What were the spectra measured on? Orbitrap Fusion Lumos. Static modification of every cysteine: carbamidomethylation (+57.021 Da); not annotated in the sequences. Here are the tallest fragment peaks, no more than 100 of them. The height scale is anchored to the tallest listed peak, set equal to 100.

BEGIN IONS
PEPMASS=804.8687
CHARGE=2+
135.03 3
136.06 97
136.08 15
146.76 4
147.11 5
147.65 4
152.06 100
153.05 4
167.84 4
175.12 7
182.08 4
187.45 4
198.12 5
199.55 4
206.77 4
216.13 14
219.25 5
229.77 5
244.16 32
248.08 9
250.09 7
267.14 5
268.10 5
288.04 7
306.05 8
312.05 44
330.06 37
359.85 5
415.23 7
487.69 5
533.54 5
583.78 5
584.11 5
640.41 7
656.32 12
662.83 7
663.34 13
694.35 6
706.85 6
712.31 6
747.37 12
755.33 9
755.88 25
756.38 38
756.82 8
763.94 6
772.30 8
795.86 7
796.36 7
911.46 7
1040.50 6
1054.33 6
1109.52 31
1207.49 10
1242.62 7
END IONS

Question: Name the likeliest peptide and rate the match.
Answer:
1. VSSKS(ph)ETFFTGNPK (confidence 0.95)

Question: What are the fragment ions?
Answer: 756.38 is p-H3PO4^2 M+1, 244.16 is y2, 1109.52 is y10-H3PO4, 755.88 is p-H3PO4^2, 663.34 is y6, 1207.49 is y10, 755.33 is y13^2, 796.36 is p-NH3^2, 911.46 is y8, 662.83 is y12-H3PO4^2, 795.86 is p-H2O^2, 415.23 is y4, 1040.50 is y9, 147.11 is y1